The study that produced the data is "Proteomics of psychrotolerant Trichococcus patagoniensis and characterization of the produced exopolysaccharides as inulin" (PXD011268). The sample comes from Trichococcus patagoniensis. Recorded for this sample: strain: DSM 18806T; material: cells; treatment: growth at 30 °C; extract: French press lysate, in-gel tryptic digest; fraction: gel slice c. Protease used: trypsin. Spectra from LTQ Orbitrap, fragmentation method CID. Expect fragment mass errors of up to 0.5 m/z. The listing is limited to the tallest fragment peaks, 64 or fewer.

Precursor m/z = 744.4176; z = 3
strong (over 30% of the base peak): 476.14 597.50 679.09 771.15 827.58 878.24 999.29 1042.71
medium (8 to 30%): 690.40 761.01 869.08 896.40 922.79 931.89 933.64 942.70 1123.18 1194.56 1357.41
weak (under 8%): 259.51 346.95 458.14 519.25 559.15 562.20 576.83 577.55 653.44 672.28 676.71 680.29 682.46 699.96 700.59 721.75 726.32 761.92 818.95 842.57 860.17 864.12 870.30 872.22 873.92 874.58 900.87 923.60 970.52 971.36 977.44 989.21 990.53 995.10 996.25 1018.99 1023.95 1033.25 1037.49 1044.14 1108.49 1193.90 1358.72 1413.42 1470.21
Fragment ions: 458.14 (y4-H2O); 476.14 (y4); 519.25 (y9²⁺); 559.15 (y5-H2O); 562.20 (b13²⁺); 597.50 (b14²⁺); 672.28 (y6-H2O); 679.09 (b15²⁺); 690.40 (y6); 726.32 (b8); 761.01 (y7); 761.92 (y7 13C); 771.15 (b17²⁺); 818.95 (b18-H2O²⁺); 827.58 (b18²⁺); 874.58 (y8); 878.24 (b19²⁺); 896.40 (b10); 922.79 (y19-H2O²⁺); 931.89 (y19²⁺); 942.70 (b20²⁺); 977.44 (b11-H2O); 990.53 (b21-H2O²⁺); 999.29 (b21²⁺); 1023.95 (y21²⁺); 1037.49 (y9); 1042.71 (b22²⁺); 1108.49 (y10); 1194.56 (b14); 1357.41 (b15)
Likeliest peptide: LAALGNDAGIVGAAYLALTEISK
Estimated confidence: 99%
Mods: none
Mass error: +4.5 ppm
Share of listed intensity explained: 79%
Species: Trichococcus patagoniensis
Residues whose order the peaks leave open: L1-A2, A3-L4, G5-A8, G9-I10, V11-A13